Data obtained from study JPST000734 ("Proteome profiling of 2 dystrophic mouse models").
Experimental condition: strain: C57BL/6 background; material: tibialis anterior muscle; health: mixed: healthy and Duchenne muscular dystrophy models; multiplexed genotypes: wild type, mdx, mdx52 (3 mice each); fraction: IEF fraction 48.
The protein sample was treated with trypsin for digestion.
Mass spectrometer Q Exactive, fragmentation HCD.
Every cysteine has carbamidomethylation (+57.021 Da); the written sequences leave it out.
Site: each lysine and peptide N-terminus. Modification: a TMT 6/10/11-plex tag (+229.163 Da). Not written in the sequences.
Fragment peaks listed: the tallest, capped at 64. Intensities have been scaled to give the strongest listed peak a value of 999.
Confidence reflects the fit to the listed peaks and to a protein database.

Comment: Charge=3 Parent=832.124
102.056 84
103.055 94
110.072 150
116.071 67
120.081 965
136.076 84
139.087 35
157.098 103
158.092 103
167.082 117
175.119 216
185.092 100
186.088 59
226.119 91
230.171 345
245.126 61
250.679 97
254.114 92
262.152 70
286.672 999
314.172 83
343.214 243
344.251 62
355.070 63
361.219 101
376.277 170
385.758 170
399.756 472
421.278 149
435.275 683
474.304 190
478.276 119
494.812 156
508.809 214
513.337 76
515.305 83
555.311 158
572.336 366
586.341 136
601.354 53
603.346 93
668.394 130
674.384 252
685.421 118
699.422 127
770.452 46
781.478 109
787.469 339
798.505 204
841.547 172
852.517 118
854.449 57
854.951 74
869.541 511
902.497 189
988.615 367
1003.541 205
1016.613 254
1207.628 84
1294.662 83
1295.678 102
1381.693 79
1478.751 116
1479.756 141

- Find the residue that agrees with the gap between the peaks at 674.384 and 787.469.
  Difference 113.085, in line with leucine or isoleucine (L/I) (residue mass 113.084).

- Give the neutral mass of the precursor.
  With 1.00728 as the proton mass, (m/z − 1.00728) × 3 = 2493.350 Da.

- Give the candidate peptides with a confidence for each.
  RADILAFPSSGFTDLAEIVSR (confident, 99%)

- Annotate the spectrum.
  175.119 y1; 262.152 y2; 361.219 y3; 474.304 y4; 603.346 y5; 674.384 y6; 787.469 y7; 902.497 y8; 1003.541 y9; 1207.628 y11; 1294.662 y12; 1381.693 y13; 1478.751 y14; 572.336 b3; 286.672 b3^2; 685.421 b4; 343.214 b4^2; 798.505 b5; 399.756 b5^2; 869.541 b6; 435.275 b6^2; 1016.613 b7; 508.809 b7^2; 854.449 b14^2; 158.092 y1-NH3; 245.126 y2-NH3; 555.311 b3-NH3; 668.394 b4-NH3; 781.478 b5-NH3; 852.517 b6-NH3; 841.547 a6; 988.615 a7; 157.098 PS-CO internal; 167.082 PS-H2O internal; 185.092 PS internal; 314.172 LAE internal; 102.056 imm E; 120.081 imm F; 230.171 tag ion; 854.951 b14^2 isotope; 1479.756 y14 isotope

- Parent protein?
  Patatin-like phospholipase domain-containing protein 6 (Pnpla6, Q3TRM4), residues 1260 to 1280.